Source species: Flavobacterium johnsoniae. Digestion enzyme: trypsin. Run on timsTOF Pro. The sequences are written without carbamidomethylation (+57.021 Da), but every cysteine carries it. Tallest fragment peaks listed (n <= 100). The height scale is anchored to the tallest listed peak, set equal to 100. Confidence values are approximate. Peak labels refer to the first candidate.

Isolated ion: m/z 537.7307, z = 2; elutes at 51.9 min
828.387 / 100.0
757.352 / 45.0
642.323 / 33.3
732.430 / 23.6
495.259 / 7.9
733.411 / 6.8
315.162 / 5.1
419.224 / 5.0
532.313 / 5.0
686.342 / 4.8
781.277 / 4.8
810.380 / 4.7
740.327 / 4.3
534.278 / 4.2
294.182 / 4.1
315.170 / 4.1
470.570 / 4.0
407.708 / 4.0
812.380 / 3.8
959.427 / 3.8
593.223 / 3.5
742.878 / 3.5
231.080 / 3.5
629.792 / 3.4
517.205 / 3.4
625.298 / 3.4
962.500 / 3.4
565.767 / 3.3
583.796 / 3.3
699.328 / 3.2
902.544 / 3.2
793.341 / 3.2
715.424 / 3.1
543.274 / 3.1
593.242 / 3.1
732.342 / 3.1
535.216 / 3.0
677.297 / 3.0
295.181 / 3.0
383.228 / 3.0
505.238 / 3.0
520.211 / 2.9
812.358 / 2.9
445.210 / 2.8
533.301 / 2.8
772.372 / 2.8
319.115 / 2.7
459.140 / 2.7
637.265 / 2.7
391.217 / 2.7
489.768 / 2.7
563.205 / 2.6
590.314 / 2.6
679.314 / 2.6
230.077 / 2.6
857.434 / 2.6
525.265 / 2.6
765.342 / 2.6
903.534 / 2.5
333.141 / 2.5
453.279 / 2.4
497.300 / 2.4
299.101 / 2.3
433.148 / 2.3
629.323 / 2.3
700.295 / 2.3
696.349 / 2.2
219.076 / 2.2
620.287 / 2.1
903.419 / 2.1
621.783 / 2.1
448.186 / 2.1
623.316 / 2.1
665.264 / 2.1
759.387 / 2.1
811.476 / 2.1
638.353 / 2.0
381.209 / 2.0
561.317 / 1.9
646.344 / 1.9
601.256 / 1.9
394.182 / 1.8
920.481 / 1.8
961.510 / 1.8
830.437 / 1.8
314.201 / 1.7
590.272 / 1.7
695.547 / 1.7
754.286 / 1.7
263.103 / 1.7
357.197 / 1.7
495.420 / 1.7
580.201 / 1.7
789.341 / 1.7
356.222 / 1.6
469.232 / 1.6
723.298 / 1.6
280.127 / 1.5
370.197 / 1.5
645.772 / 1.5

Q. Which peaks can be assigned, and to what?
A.
| m/z | ion |
|---|---|
| 219.076 | a(2) |
| 263.103 | internal-DF |
| 294.182 | y(2) |
| 381.209 | y(3) |
| 495.259 | y(4) |
| 580.201 | b(5) |
| 625.298 | y(5)-17 |
| 642.323 | y(5) |
| 740.327 | y(6)-17 |
| 757.352 | y(6) |
| 781.277 | b(7) |
| 810.380 | y(7)-18 |
| 828.387 | y(7) |
| 959.427 | y(8) |

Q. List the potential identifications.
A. {"DMADFNSFK": 0.99}